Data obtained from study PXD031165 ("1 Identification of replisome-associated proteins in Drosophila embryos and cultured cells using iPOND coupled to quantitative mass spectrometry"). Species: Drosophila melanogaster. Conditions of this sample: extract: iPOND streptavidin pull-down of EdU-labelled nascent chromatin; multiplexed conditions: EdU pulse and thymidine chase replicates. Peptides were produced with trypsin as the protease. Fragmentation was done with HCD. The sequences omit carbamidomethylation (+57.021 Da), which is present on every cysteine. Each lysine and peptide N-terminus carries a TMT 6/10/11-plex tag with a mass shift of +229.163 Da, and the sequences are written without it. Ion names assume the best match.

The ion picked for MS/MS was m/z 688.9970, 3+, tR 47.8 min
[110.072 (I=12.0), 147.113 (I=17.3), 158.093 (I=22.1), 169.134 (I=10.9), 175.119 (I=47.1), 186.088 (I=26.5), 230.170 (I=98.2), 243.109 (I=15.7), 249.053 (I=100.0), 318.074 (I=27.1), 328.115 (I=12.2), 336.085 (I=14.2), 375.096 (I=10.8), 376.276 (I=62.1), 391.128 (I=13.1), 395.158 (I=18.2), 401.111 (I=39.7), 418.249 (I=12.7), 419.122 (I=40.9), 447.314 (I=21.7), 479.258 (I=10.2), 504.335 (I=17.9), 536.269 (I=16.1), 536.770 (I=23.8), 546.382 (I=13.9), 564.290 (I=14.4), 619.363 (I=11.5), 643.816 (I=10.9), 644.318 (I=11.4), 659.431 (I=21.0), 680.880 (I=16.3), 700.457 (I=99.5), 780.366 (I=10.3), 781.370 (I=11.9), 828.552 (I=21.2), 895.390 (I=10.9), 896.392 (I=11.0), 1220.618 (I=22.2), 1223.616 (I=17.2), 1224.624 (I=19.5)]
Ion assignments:
175.12	y1
564.29	y4
780.37	y6
895.39	y7
536.27	b7^2
158.09	y1-NH3
230.17	cleaved tag
896.39	y7 iso1
Best hit: RETQPDDVDTDNQFR (confidence 90%)
PTMs: only the fixed ones
Matched intensity: 23%
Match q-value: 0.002
Observed mass: 2063.969 Da
Stretches of unproven order: R1-D7, T10-D11, N12-F14